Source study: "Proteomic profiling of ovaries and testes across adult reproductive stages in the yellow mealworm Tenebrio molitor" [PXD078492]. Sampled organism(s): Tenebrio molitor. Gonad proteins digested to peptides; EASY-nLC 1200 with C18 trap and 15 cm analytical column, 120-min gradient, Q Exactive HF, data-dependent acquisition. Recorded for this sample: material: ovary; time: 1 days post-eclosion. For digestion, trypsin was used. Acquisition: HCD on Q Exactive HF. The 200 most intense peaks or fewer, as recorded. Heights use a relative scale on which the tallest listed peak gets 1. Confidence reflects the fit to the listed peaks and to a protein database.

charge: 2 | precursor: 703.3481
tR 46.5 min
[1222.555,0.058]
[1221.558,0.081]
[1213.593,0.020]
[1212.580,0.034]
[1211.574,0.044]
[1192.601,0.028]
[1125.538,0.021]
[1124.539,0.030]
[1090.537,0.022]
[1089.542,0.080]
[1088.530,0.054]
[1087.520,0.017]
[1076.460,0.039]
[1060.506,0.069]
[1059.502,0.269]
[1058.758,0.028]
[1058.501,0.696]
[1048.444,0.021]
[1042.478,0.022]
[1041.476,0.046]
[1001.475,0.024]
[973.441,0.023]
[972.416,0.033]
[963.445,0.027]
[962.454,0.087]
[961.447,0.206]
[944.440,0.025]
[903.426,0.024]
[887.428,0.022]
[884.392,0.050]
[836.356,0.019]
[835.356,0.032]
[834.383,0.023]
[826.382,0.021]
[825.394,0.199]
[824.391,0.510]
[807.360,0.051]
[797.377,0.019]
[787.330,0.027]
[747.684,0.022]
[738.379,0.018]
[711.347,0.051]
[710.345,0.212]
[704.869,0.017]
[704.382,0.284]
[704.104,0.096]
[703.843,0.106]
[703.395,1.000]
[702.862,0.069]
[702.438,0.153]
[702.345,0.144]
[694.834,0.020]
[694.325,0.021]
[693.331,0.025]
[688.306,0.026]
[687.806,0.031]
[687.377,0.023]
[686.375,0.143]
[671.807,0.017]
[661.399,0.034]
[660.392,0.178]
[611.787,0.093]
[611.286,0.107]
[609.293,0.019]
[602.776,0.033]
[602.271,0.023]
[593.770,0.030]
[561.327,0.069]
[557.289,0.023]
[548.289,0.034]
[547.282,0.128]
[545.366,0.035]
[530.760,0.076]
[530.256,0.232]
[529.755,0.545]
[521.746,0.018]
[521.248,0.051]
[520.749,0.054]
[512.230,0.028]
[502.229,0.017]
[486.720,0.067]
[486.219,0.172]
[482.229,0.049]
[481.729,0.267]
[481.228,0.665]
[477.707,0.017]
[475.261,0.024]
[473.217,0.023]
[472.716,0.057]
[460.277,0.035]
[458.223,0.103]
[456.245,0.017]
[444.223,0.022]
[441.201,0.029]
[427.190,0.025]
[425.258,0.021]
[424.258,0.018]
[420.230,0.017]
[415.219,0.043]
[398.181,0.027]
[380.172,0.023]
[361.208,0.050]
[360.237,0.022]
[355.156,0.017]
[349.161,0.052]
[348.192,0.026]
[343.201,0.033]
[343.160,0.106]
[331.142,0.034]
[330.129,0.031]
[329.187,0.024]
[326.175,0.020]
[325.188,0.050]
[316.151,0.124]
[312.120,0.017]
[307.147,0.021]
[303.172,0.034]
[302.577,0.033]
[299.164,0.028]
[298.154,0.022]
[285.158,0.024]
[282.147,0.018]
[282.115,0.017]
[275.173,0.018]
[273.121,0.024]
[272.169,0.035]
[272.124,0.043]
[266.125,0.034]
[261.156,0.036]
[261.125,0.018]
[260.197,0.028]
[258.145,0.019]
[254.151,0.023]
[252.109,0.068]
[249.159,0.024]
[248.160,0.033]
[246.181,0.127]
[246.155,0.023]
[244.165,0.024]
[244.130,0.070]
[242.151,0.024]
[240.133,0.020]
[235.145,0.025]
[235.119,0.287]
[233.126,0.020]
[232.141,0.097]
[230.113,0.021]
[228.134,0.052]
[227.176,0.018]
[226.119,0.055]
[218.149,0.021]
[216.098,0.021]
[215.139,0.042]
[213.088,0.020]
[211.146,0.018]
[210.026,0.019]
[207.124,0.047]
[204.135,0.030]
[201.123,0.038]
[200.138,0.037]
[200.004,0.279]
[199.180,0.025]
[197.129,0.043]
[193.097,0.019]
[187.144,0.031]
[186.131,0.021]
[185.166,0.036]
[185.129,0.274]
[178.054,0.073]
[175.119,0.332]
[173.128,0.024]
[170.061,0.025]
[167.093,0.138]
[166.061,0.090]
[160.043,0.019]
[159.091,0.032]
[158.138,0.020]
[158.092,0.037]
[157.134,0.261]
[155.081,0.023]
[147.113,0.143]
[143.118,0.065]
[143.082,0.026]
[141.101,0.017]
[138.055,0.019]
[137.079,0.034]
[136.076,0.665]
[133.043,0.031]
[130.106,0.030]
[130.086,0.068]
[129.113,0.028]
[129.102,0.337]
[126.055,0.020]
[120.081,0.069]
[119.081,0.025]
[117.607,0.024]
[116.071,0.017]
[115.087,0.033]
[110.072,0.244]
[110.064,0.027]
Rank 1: AIYPHNYGSLDR
Chance of being right: 0.99
Modifications: none | Formula: C63H92N18O19 | Calculated mass: 1404.6786 Da | Matched intensity: 51% | From protein: Uncharacterized protein (GEV33_013991, A0A8J6H641) | Species: Tenebrio molitor | Neutral mass: 1404.682 Da
Interpreted peaks:
immonium H: 110.072
immonium R: 129.113
immonium Y: 136.076
immonium Y iso1: 137.079
a2: 157.134
y1-NH3: 158.092
a2 iso1: 158.138
internal SL-CO: 173.128
y1: 175.119
b2: 185.129
b2 iso1: 186.131
internal SL: 201.123
internal PH-CO: 207.124
internal YP-CO: 233.126
internal PH: 235.119
internal GSL-H2O: 240.133
internal HN: 252.109
internal GSL: 258.145
internal YP: 261.125
y2-NH3: 273.121
internal SLD: 316.151
b3: 348.192
internal PHN: 349.161
internal YPH: 398.181
y8-NH3^2: 472.716
y8-NH3^2 iso1: 473.217
y8^2: 481.228
y8^2 iso1: 481.729
y8^2 iso2: 482.229
y9-H2O^2: 520.749
y9-H2O^2 iso1: 521.248
y9-H2O^2 iso2: 521.746
y9^2: 529.755
y9^2 iso1: 530.256
y9^2 iso2: 530.760
y5: 547.282
y5 iso1: 548.289
y10-NH3^2: 602.776
y10^2: 611.286
y10^2 iso1: 611.787
y6: 710.345
y6 iso1: 711.347
y7-NH3: 807.360
y7: 824.391
y7 iso1: 825.394
y8: 961.447
y8 iso1: 962.454
y9-NH3: 1041.476
y9-NH3 iso1: 1042.478
y9: 1058.501
y9 iso1: 1059.502
y9 iso2: 1060.506
y10: 1221.558
y10 iso1: 1222.555